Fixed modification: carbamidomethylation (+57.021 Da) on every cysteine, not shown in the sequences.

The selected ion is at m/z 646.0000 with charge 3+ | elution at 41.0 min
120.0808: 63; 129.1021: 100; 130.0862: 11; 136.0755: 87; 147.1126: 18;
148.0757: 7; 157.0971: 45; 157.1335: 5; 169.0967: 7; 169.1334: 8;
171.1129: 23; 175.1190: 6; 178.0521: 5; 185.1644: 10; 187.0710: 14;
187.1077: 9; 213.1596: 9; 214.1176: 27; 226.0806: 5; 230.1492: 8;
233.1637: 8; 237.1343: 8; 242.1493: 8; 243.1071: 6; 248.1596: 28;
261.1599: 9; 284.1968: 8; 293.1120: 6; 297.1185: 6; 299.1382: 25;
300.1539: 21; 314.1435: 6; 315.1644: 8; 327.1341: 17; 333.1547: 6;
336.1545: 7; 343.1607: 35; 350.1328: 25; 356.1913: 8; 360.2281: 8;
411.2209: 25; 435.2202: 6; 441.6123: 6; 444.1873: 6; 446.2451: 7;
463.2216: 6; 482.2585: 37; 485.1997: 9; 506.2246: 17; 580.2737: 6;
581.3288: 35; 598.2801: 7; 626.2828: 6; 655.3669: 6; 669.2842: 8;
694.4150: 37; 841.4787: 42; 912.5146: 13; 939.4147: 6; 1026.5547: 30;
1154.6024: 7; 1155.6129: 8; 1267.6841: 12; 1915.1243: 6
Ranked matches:
  [+43.0058]-LGEYYLQNAFLVAYTK, probability 90%
Molecular formula: C92H134N20O26
Precursor mass error: +0.2 ppm
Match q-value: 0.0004
From protein: Alpha-fetoprotein (AFP, P02771)
Protein positions: 422-437
Taxon: Homo sapiens
Neutral mass: 1934.978 Da
Fragment ions: 129.10 a1+ | 136.08 Imm-Y | 120.08 Imm-F | 157.10 b1+ | 841.48 y7+ | 694.42 y6+ | 482.26 y4+ | 581.33 y5+ | 343.16 b3+ | 1026.55 y9+ | 248.16 y2+ | 214.12 b2+ | 299.14 int(YY-CO) | 350.13 int(GEY) | 411.22 y3+ | 171.11 int(VA) | 147.11 y1+ | 327.13 int(YY) | 506.22 b4+ | 187.07 int(GE) | 912.51 y8+ | 1267.68 y11+ | 130.09 y1-NH3+ | 185.16 int(LV-CO) | 213.16 int(LV) | 261.16 int(FL) | 242.15 int(LQ) | 284.20 int(LVA) | 315.16 a3+ | 356.19 int(LQN) | 360.23 int(FLV) | 669.28 b5+ | 230.15 y2-H2O+ | 233.16 int(FL-CO) | 1155.61 y10+ iso1 | 1154.60 y10+ | 336.15 int(AYT) | 333.15 int(NAF) | 293.11 int(EY) | 243.11 int(QN) | 314.14 int(QNA) | 435.22 int(VAYT)

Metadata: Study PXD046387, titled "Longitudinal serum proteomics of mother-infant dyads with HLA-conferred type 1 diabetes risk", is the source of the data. Sample source (organism): Homo sapiens. Protease for the digest: trypsin. These are HCD spectra acquired on Q Exactive HF.